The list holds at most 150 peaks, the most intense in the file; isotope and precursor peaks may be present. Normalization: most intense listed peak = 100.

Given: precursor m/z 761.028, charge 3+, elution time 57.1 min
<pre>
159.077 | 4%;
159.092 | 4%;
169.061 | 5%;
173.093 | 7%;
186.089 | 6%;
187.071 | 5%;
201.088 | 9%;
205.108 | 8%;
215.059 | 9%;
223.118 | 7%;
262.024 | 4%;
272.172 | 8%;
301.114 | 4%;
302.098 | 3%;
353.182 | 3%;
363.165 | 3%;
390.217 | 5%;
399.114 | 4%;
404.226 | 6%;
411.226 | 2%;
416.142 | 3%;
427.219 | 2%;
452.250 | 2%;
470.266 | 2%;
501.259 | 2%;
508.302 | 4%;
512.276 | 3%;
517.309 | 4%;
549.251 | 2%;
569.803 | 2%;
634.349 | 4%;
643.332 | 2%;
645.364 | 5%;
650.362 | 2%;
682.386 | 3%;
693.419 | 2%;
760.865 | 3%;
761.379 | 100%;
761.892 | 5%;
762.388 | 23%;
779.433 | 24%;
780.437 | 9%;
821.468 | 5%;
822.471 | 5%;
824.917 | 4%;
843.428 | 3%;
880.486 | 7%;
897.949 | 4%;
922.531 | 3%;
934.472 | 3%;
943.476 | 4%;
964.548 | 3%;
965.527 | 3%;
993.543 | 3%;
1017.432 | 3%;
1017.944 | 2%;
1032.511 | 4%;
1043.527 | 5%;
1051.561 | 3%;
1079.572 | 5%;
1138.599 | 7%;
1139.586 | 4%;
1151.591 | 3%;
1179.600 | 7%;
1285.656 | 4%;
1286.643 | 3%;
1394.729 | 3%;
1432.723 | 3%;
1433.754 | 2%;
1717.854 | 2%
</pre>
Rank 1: ANDDAFNTFFSETGAGKHVPR
Chance of being right: 0.99
Monoisotopic mass: 2280.0560 Da | Matched intensity: 19% | Bond coverage: 13 of 20 | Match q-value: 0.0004 | Measured neutral mass: 2280.062 Da | Order not fixed by the main ion series: A1-N2, F6-T8, G14-A15, G16-K17, H18-V19, P20-R21
Ion assignments: 169.061 [b2-NH3]; 186.089 [b2]; 272.172 [y2]; 301.114 [b3]; 302.098 [int(DDA)]; 363.165 [int(FNT)]; 399.114 [b4-NH3]; 416.142 [b4]; 508.302 [y4]; 569.803 [y11²⁺]; 643.332 [y12²⁺]; 693.419 [y6]; 821.468 [y8]; 822.471 [y8 isotope]; 897.949 [y16²⁺]; 922.531 [y9]; 1051.561 [y10]; 1138.599 [y11]; 1285.656 [y12]; 1432.723 [y13]

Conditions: The sample is from Plasmodium falciparum 3D7. Formaldehyde cross-linked ring-stage parasites, nuclear chromatin sonicated, anti-HA immunoprecipitation of dCas9-3HA, on-bead trypsin/LysC digestion, C18 StageTip desalting; nanoLC-MS/MS data-dependent label-free on Q Exactive HF-X. Conditions of this sample: strain: 3D7. Enzymatic digestion was performed using trypsin. Fragmentation: HCD; instrument: Q Exactive HF-X.